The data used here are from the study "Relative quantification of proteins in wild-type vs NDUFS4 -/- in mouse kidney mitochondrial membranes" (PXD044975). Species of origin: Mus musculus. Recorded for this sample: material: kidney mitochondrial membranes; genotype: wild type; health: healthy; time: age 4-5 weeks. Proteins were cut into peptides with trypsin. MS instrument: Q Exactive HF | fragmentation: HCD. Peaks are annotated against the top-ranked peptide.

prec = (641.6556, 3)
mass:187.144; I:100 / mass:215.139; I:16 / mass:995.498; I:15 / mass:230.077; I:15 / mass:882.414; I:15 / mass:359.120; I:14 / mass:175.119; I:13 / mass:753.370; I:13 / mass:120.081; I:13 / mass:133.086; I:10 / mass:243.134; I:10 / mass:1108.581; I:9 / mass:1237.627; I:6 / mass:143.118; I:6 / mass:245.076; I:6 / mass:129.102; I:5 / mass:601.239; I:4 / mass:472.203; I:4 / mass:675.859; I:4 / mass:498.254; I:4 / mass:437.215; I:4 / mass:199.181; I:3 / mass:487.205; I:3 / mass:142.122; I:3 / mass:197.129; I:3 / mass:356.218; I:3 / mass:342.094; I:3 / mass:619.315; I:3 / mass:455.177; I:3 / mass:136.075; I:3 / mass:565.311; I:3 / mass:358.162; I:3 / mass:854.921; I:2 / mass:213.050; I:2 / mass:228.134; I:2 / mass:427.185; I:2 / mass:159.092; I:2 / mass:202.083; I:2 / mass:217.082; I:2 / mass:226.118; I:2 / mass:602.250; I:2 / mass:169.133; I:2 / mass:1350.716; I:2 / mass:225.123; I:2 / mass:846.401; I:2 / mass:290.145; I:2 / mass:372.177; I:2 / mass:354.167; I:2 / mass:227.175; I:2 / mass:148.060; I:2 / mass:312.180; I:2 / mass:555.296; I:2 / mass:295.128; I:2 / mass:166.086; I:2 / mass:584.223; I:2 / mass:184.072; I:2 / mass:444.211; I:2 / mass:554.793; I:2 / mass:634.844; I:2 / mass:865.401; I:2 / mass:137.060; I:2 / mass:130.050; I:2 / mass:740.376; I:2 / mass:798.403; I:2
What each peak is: 175.119 (y1), 290.145 (y2), 437.215 (y3), 565.311 (y4), 753.370 (y6), 882.414 (y7), 995.498 (y8), 498.254 (y8^2+), 1108.581 (y9), 554.793 (y9^2+), 1237.627 (y10), 619.315 (y10^2+), 1350.716 (y11), 675.859 (y11^2+), 740.376 (y12^2+), 854.921 (y14^2+), 215.139 (b2), 444.211 (b4), 846.401 (y14-17^2+), 197.129 (b2-18), 427.185 (b4-17), 187.144 (a2), 199.181 (int II-28), 202.083 (int ND-28), 217.082 (int DE-28), 225.123 (int EL-18), 227.175 (int II), 228.134 (int LN), 230.077 (int ND), 243.134 (int EL), 245.076 (int DE), 354.167 (int ELE-18), 356.218 (int LEI), 358.162 (int DEL), 359.120 (int NDE), 372.177 (int ELE), 472.203 (int LNDE), 487.205 (int DELE), 120.081 (imm. F), 555.296 (y9^2+ 13C)
Peptide: TLNDELEIIEGMKFDR
Match confidence: confident
Mass error: -0.3 ppm
Share of listed intensity explained: 82%
Bond coverage: 12 of 15
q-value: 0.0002
Species: Mus musculus
Precursor neutral mass: 1921.945 Da
Residues the ladder does not order: T1-L2, N3-D4, G11-M12